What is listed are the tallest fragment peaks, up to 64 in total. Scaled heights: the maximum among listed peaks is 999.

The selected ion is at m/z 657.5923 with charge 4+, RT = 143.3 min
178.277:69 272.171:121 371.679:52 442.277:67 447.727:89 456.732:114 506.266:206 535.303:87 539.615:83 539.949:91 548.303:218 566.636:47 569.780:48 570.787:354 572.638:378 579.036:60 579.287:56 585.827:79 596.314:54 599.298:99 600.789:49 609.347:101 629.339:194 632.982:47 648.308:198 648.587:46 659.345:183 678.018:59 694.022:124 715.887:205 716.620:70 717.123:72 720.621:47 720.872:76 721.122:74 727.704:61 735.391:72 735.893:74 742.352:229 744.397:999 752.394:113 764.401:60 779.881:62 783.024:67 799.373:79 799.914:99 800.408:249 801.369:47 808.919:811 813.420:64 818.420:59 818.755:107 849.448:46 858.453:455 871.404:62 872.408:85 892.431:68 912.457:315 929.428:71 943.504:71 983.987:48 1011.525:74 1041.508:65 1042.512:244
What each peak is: y5 = 548.303, y10^2 = 535.303, y11^2 = 585.827, y12^2 = 659.345, y13^2 = 715.887, y14^2 = 744.397, y15^2 = 808.919, y15^3 = 539.615, y16^2 = 858.453, y16^3 = 572.638, y18^2 = 943.504, y18^3 = 629.339, b6 = 742.352, b6^2 = 371.679, b7 = 799.373, b8 = 912.457, b8^2 = 456.732, b9 = 1011.525, b9^2 = 506.266, b10^2 = 570.787, b11^2 = 599.298, b14^2 = 779.881, b18^2 = 983.987, b19^3 = 694.022, b20^3 = 727.704, y14-H2O^2 = 735.391, y15-H2O^2 = 799.914, y15-NH3^2 = 800.408, y16-H2O^2 = 849.448, b8-H2O^2 = 447.727, y15^3+i = 539.949, y14-H2O^2+i = 735.893
Proposed sequence: VIH[Oxidation]DNFGIVEGLM[Oxidation]TTVHAITATQK 60%
Observed mass: 2626.340 Da

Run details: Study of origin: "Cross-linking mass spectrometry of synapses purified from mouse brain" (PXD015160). The sample derives from Mus musculus. The sample: material: hippocampal synaptosomes; treatment: DSSO cross-linking. Digestion protease: trypsin. Spectra were recorded on LTQ Orbitrap using CID fragmentation.